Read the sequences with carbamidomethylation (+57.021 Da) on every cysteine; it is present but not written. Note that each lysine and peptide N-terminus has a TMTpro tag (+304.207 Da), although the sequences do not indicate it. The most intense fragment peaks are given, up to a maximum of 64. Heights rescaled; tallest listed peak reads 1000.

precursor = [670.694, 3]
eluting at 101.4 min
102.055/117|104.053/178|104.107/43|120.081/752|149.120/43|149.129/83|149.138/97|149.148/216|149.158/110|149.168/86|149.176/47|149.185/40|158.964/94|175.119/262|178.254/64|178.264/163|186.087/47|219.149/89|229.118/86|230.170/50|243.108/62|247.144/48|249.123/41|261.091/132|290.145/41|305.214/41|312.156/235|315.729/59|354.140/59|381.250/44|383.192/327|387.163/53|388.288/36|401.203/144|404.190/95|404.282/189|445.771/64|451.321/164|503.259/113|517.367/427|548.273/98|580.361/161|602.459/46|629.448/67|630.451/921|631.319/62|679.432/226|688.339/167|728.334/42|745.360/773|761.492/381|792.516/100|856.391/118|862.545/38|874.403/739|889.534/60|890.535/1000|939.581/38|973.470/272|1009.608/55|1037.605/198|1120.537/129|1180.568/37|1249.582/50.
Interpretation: VLLMEFVEGGQVNDR [99%]
Modifications: only the fixed ones
Theoretical neutral mass: 2009.0577 Da
Species: Mus musculus
Observed mass: 2009.060 Da
Order not fixed by the main ion series: none
Assigned peaks:
- 102.055: imm E
- 104.053: imm M
- 120.081: imm F
- 175.119: y1+
- 186.087: int(GQ)
- 219.149: int(FV-CO)
- 229.118: int(VE)
- 243.108: int(GGQ)
- 247.144: int(FV)
- 261.091: int(ME)
- 290.145: y2+
- 305.214: cleaved tag
- 387.163: y3-NH3+
- 404.190: y3+
- 404.282: b1+
- 503.259: y4+
- 517.367: b2+
- 602.459: a3+
- 630.451: b3+
- 631.319: y5+
- 688.339: y6+
- 728.334: y7-NH3+
- 745.360: y7+
- 761.492: b4+
- 856.391: y8-H2O+
- 862.545: a5+
- 874.403: y8+
- 890.535: b5+
- 973.470: y9+
- 1009.608: a6+
- 1037.605: b6+
- 1120.537: y10+
- 1249.582: y11+

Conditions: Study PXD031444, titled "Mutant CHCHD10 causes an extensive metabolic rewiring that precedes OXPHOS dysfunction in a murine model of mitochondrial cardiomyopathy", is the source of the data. Sampled organism(s): Mus musculus. Recorded for this sample: material: heart. The protein sample was treated with trypsin for digestion. For these measurements the instrument was Orbitrap Fusion Lumos and fragmentation was done by HCD.